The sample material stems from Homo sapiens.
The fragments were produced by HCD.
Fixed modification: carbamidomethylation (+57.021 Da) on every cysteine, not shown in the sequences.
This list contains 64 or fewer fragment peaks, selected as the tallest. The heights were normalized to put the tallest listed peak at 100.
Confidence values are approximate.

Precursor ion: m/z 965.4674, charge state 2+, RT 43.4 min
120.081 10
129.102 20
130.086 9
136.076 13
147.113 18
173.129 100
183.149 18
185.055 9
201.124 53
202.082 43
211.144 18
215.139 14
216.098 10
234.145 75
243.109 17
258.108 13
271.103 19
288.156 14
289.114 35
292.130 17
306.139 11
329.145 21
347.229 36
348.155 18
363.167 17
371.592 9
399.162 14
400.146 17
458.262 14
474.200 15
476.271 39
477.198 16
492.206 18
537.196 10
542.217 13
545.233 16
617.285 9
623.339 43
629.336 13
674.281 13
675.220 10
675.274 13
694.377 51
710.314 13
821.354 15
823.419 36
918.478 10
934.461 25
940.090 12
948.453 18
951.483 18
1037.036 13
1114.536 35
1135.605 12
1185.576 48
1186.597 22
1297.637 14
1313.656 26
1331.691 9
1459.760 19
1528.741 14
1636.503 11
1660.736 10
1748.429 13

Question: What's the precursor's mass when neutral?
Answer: With 1.00728 as the proton mass, (m/z − 1.00728) × 2 = 1928.920 Da.

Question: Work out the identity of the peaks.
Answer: [(120.081, "F immonium"), (129.102, "y1-18"), (130.086, "y1-17"), (136.076, "Y immonium"), (147.113, "y1"), (173.129, "a2"), (201.124, "b2"), (202.082, "SN internal"), (216.098, "SQ internal"), (234.145, "y2"), (258.108, "QE internal"), (271.103, "SNS-18 internal"), (288.156, "b3"), (289.114, "SNS internal"), (292.130, "YQ internal"), (329.145, "QEA internal"), (347.229, "y3"), (348.155, "EAF internal"), (363.167, "QAY internal"), (458.262, "y4-18"), (476.271, "y4"), (477.198, "EAFE internal"), (492.206, "AYQE internal"), (617.285, "b6"), (623.339, "y5"), (694.377, "y6"), (823.419, "y7"), (934.461, "y8-17"), (951.483, "y8"), (1114.536, "y9"), (1185.576, "y10"), (1528.741, "y13")]

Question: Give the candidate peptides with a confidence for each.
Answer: TVSNSQQAYQEAFEISK
Certainty: 0.99
Next best: none

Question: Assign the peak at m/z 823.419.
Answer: m/z 823.419, ion y7, the last 7 residues (EAFEISK), charge 1+.

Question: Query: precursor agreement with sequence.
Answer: The error is +4.5 ppm relative to the theoretical m/z of 965.4631.

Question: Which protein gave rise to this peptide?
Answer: 14-3-3 protein beta/alpha (YWHAB, P31946), residues 143 to 159.

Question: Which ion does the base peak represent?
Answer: The peak at m/z 173.129 is a2: the first 2 residues (TV), charge 1+, minus CO.